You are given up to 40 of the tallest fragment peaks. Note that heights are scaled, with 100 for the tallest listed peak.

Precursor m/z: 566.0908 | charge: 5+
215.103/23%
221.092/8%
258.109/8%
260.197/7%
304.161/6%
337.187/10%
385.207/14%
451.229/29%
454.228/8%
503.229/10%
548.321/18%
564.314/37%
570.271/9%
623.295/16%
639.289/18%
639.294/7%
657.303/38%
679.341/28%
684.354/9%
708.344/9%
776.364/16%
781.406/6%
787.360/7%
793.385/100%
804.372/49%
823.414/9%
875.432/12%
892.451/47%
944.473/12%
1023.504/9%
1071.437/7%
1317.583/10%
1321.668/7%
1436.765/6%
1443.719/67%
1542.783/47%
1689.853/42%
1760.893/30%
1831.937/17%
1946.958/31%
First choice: DVLGIEGPVDAAFVC(cam)EDHHVVH(cam)IIK
P(correct): 0.10
Other contenders: DVLGIEGPVDAAFVC(cam)EDH(cam)HVVHIIK [0.10]; DVLGIEGPVDAAFVC(cam)EDHH(cam)VVHIIK [0.10]
The site of the modification is ambiguous.
Measured neutral mass: 2825.418 Da
Interpreted peaks under the best match:
215.103/23% b2
221.092/8% ?
258.109/8% int(DAA)
260.197/7% y2
304.161/6% ?
337.187/10% ?
385.207/14% b4
451.229/29% ?
454.228/8% int(PVDAA)
503.229/10% ?
548.321/18% ?
564.314/37% ?
570.271/9% ?
623.295/16% ?
639.289/18% ?
639.294/7% ?
657.303/38% ?
679.341/28% ?
684.354/9% b7
708.344/9% ?
776.364/16% ?
781.406/6% b8
787.360/7% ?
793.385/100% ?
804.372/49% ?
823.414/9% ?
875.432/12% ?
892.451/47% ?
944.473/12% ?
1023.504/9% y17^2
1071.437/7% ?
1317.583/10% ?
1321.668/7% ?
1436.765/6% ?
1443.719/67% y11
1542.783/47% y12
1689.853/42% y13
1760.893/30% y14
1831.937/17% y15
1946.958/31% y16

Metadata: Source organism: Danio rerio. The peptides come from proteins digested with trypsin. Data were collected on Q Exactive HF. Charge deconvolution was applied to those fragments whose charge was readable.